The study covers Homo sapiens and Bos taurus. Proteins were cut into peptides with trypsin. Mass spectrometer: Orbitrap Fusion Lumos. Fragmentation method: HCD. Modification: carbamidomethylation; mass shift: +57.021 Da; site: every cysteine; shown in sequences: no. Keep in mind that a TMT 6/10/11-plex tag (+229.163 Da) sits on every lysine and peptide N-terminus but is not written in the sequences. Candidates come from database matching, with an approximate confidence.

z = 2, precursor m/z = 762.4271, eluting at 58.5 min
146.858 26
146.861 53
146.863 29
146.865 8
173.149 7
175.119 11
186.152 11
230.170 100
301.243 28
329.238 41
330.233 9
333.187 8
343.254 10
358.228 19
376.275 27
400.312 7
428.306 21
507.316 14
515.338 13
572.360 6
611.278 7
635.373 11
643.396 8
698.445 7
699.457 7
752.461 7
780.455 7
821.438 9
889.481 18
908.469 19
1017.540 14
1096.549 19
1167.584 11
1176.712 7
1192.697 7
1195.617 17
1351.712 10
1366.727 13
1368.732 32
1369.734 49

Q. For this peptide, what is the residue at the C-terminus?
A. Lysine [K].

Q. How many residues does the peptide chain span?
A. 10 residues in total.

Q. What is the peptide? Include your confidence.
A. VVSTSGEQMK
Estimated probability: 99%

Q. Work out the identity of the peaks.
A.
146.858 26 n/a
146.861 53 n/a
146.863 29 n/a
146.865 8 n/a
173.149 7 n/a
175.119 11 n/a
186.152 11 n/a
230.170 100 cleaved tag
301.243 28 a1
329.238 41 b1
330.233 9 n/a
333.187 8 n/a
343.254 10 n/a
358.228 19 n/a
376.275 27 y1
400.312 7 a2
428.306 21 b2
507.316 14 y2
515.338 13 b3
572.360 6 n/a
611.278 7 n/a
635.373 11 y3
643.396 8 n/a
698.445 7 n/a
699.457 7 n/a
752.461 7 n/a
780.455 7 n/a
821.438 9 y5
889.481 18 b7
908.469 19 y6
1017.540 14 b8
1096.549 19 y8
1167.584 11 n/a
1176.712 7 n/a
1192.697 7 n/a
1195.617 17 y9
1351.712 10 n/a
1366.727 13 n/a
1368.732 32 n/a
1369.734 49 n/a

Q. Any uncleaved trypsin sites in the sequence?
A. The peptide contains none.

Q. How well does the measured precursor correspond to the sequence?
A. Theoretical m/z 762.4288; mass error -2.2 ppm.